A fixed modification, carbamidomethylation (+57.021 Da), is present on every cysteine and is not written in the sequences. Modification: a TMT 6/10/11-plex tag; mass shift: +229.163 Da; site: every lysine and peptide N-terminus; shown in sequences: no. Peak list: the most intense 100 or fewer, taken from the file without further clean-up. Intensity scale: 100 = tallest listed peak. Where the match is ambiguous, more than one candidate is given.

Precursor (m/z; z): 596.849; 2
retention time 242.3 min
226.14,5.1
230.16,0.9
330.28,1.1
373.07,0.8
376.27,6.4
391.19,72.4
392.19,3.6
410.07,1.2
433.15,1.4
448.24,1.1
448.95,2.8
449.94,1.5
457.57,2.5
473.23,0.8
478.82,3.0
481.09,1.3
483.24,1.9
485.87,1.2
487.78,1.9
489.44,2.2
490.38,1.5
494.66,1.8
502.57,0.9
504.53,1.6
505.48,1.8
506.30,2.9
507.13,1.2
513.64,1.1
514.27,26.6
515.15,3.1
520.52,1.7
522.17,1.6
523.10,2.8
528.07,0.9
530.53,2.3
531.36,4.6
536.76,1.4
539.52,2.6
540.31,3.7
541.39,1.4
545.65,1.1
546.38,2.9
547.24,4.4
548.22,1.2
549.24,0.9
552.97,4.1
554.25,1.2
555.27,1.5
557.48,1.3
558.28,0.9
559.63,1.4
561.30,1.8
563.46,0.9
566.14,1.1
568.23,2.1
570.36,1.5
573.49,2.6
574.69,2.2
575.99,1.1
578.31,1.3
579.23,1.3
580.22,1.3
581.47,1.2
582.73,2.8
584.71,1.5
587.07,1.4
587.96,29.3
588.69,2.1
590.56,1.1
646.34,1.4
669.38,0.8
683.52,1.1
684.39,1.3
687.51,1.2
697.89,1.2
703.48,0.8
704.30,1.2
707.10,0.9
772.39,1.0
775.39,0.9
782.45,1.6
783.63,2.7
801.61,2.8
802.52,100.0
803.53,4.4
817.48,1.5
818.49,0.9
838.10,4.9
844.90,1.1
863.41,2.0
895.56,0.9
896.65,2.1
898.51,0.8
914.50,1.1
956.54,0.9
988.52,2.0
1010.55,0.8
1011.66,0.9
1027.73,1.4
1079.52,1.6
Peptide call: GVLFGVPGAF (40%) / none of these (60%)
Annotation:
ion	m/z
y4+	391.19
y4+ iso1	392.19
y6+	547.24
y6+ iso1	548.22
parent-H2O++	587.96
b6+	802.52
b6+ iso1	803.53

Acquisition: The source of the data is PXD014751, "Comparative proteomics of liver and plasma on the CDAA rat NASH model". The sample was obtained from Rattus norvegicus. Conditions of this sample: strain: Han Wistar (RjHan:WI); time: 12 weeks on diet; diet: CDAA and CSAA animals mixed in one TMT plex. The sample was digested using trypsin. Acquisition: CID on Orbitrap Fusion Lumos. The fragment scans are low resolution (about ±0.5 m/z).